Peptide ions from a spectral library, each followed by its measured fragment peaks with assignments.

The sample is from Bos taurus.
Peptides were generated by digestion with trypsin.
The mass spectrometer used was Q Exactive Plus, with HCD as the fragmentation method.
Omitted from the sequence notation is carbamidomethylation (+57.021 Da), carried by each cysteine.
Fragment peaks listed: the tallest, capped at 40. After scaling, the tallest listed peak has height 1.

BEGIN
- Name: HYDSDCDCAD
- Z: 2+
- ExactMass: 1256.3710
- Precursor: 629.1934
   ProductMz     Relative   assignment
     133.043         0.82   imm C(cam)
     133.060         0.23
     175.119         0.22
     185.056         0.31
     204.081         0.15 internal CA-CO
     205.082         0.74          y2+
     232.074         0.15  internal CA
     273.134         0.20          a2+
     276.065         0.35  internal DC
     300.605         0.25     b5-H2O++
     301.131         0.40          b2+
     309.612         0.21         b5++
     318.125         0.24
     326.112         0.13
     335.116         0.12
     344.122         0.23
     345.086         0.22
     365.110         0.13          y3+
     369.627         0.14
     389.626         0.25         b6++
     392.630         0.22
     398.146         0.12      b3-H2O+
     401.635         0.22
     416.156         0.27          b3+
     457.217         0.16
     472.644         0.18
     473.162         0.19
     503.189         0.29          b4+
     569.236         0.13
     600.208         0.15      b5-H2O+
     611.255         0.21
     618.215         1.00          b5+
     635.242         0.25
     687.237         0.24
     778.247         0.56          b6+
     875.263         0.17      b7-H2O+
     893.272         0.73          b7+
     962.294         0.84
    1025.307         0.12          a8+
    1053.303         0.33          b8+
END
Conf.: 99%

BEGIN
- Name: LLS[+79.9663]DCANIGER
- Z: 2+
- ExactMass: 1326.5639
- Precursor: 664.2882
   ProductMz     Relative   assignment
     120.081         0.74
     129.102         0.67
     133.043         0.42   imm C(cam)
     136.076         0.67
     147.113         0.23
     153.103         0.47
     173.128         0.30
     175.119         0.65          y1+
     199.181         1.00          a2+
     201.106         0.51
     219.149         0.39
     227.175         0.37          b2+
     229.100         0.27
     247.144         0.24
     361.183         0.75          y3+
     414.224         0.33
     474.268         0.25          y4+
     502.217         0.32   y9-H3PO4++
     541.768         0.30
     558.760         0.41  y10-H3PO4++
     572.756         0.24
     588.312         0.35          y5+
     615.303         0.70 precursor-H3PO4++
     621.299         0.26
     656.314         0.49
     659.351         0.60          y6+
     710.364         0.46
     781.400         0.40
     787.371         0.18
     819.377         0.44          y7+
     827.442         0.61
     910.448         0.35
     934.402         0.28          y8+
     935.435         0.22
    1003.426         0.72    y9-H3PO4+
    1011.498         0.32
    1031.421         0.58
    1082.527         0.29
    1101.393         0.27          y9+
    1116.510         0.20   y10-H3PO4+
END
Conf.: 99%

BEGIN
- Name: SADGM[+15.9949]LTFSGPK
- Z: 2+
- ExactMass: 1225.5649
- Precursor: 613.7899
   ProductMz     Relative   assignment
     120.081         0.26        imm F
     129.102         0.18      y1-H2O+
     131.082         1.00          a2+
     159.077         0.63          b2+
     169.097         0.11
     175.119         0.31
     185.165         0.15
     207.113         0.21 internal FS-CO
     226.118         0.17
     235.107         0.22  internal FS
     244.166         0.17          y2+
     272.124         0.16
     274.103         0.18          b3+
     301.187         0.27          y3+
     320.091         0.25 internal DGM[+15.9949]
     369.219         0.20
     388.220         0.29          y4+
     404.738         0.11
     433.248         0.14
     502.757         0.19
     513.314         0.50
     535.290         0.30          y5+
     569.341         0.39
     581.792         0.11 precursor-CH4SO++
     636.335         0.67          y6+
     640.378         0.79
     644.355         0.18
     731.387         0.41
     749.419         0.72          y7+
     792.385         0.16
     808.467         0.12
     818.419         0.26
     865.492         0.26
     889.481         0.24    y9-CH4SO+
     891.450         0.12
     905.452         0.22
     953.476         0.22          y9+
    1004.507         0.32   y10-CH4SO+
    1033.505         0.10
    1068.504         0.26         y10+
END
Conf.: 99%